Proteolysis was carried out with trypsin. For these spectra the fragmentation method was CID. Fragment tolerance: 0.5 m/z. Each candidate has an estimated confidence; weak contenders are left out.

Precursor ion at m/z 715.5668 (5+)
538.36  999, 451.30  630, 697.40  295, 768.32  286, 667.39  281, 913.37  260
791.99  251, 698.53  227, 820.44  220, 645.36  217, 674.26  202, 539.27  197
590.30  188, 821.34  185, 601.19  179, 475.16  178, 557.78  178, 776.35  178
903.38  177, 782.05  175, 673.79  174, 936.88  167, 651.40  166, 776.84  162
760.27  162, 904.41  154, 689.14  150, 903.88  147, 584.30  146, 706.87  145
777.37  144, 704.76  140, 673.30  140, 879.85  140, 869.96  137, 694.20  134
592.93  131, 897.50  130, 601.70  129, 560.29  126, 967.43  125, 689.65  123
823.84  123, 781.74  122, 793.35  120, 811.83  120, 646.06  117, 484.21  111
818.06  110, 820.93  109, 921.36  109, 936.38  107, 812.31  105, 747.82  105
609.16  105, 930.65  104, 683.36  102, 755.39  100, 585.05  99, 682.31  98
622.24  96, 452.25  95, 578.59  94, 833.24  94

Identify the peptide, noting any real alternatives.
(tmtpro)-GEVTEM(ox)FSYEESNPK(tmtpro)DPAAVTESK(tmtpro)
Estimated probability: 0.99

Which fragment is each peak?
451.30 -> y1 | 452.25 -> y1 iso1 | 538.36 -> y2 | 539.27 -> y2 iso1 | 590.30 -> b3 | 667.39 -> y3 | 820.44 -> b5 | 967.43 -> b6

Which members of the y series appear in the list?
y1, y2 and y3.

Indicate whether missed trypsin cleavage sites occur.
1, C-terminal to K15.